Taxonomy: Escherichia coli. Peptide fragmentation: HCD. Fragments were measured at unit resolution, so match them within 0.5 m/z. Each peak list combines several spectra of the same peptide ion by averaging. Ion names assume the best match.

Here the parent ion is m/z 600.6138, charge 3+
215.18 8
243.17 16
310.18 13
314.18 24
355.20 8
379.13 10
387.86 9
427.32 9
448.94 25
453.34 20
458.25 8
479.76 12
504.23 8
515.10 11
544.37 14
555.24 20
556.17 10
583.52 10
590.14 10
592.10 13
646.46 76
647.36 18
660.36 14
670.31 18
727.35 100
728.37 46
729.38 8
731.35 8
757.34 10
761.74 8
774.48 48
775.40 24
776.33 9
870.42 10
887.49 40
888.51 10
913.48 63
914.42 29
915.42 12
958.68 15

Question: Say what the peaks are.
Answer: 310.18 (y2 +YK), 555.24 (y5 +GST), 670.31 (y6 +D), 727.35 (y7 +G), 913.48 (y8 +W), 504.23 (b4), 660.36 (b6 +GV), 774.48 (b7 +N), 387.86 (b7++), 887.49 (b8 +I), 355.20 (y7-H2O++), 243.17 (b2-NH3), 757.34 (b7-NH3), 870.42 (b8-NH3), 556.17 (y5 13C), 728.37 (y7 13C), 775.40 (b7 13C), 888.51 (b8 13C), 914.42 (y8 13C)

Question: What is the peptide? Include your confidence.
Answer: MKEDGVNIWGDGSTYK (99%)

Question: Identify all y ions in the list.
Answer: y2, y5, y6, y7 and y8.

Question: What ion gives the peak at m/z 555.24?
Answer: It is y5 at m/z 555.24: the last 5 residues (GSTYK), charge 1+.

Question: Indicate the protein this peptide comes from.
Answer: Argininosuccinate synthase (argG, P0A6E4), residues 118 to 133.

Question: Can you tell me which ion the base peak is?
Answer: At m/z 727.35 the ion is y7, which denotes the last 7 residues (GDGSTYK), charge 1+.